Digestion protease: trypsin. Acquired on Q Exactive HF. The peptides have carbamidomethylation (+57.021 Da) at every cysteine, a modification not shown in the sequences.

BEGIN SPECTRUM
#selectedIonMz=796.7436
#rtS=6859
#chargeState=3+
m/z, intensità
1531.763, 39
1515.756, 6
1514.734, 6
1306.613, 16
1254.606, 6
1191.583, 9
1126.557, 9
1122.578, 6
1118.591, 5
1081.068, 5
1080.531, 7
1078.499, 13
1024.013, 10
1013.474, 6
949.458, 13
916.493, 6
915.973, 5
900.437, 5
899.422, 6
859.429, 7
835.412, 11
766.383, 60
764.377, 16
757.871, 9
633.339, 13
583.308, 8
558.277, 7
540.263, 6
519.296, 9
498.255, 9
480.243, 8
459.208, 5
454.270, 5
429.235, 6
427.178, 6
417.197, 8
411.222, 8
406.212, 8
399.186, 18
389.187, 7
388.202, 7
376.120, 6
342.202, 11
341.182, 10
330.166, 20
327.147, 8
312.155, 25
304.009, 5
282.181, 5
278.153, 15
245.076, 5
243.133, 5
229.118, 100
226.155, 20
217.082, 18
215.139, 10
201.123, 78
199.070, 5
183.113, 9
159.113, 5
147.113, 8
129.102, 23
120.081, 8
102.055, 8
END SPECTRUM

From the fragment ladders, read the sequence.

For precursor m/z 796.7436 and charge 3+: neutral mass 2387.209 Da.

From a start of water plus a proton (19.018), the y ions read from the C-terminal end:
y1 147.113: +128.095 = K
y2 278.153: +131.040 = M
y3 406.212: +128.059 = Q
y4 519.296: +113.084 = L/I
y5 633.339: +114.043 = N
y6 764.377: +131.038 = M
y7 835.412: +71.035 = A
y8 949.458: +114.046 = N
y9 1078.499: +129.041 = E
y10 1191.583: +113.084 = L/I
y11 1306.613: +115.030 = D
y13 1531.763: +225.150 = a gap, perhaps K + P
Final y -> MH+: 856.45 = a gap, left open

b ladder from the N-terminus, baseline proton = 1.007:
b2 229.118: +228.111 = a gap, perhaps D + L/I, or E + V, or M + P
b3 342.202: +113.084 = L/I
b4 429.235: +87.033 = S
b5 558.277: +129.042 = E

Joining the ladders at b 558.277 and y 1531.763: 299.18 = a gap, left open

Putting the steps together: <gap 228.111>LSE<gap 299.18><gap 225.150>DLENAMNLQMK. This is not a full sequence. L is written for L/I.

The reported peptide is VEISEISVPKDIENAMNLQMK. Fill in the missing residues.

Gap 228.111 -> VE (228.111)
Gap 299.18 -> ISV (299.185)
Gap 225.150 -> PK (225.148)
Total: 2387.208 Da calculated, 2387.209 Da from the precursor.

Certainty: 0.99
Peak identities: 102.055 [immonium E]; 129.102 [y1-H2O+]; 147.113 [y1+]; 199.070 [internal SE-H2O]; 201.123 [a2+]; 215.139 [internal EI-CO]; 217.082 [internal SE]; 226.155 [internal PK]; 229.118 [b2+]; 243.133 [internal EI]; 278.153 [y2+]; 312.155 [internal EIS-H2O]; 330.166 [internal EIS]; 341.182 [internal PKD]; 342.202 [b3+]; 388.202 [y3-H2O+]; 389.187 [y3-NH3+]; 406.212 [y3+]; 411.222 [b4-H2O+]; 417.197 [internal SEIS]; 429.235 [b4+]; 459.208 [internal EISE]; 519.296 [y4+]; 540.263 [b5-H2O+]; 558.277 [b5+]; 583.308 [internal PKDIE]; 633.339 [y5+]; 757.871 [y13-NH3++]; 764.377 [y6+]; 766.383 [y13++]; 835.412 [y7+]; 859.429 [y15++]; 915.973 [y16++]; 949.458 [y8+]; 1024.013 [y18++]; 1078.499 [y9+]; 1191.583 [y10+]; 1306.613 [y11+]; 1514.734 [y13-NH3+]; 1531.763 [y13+]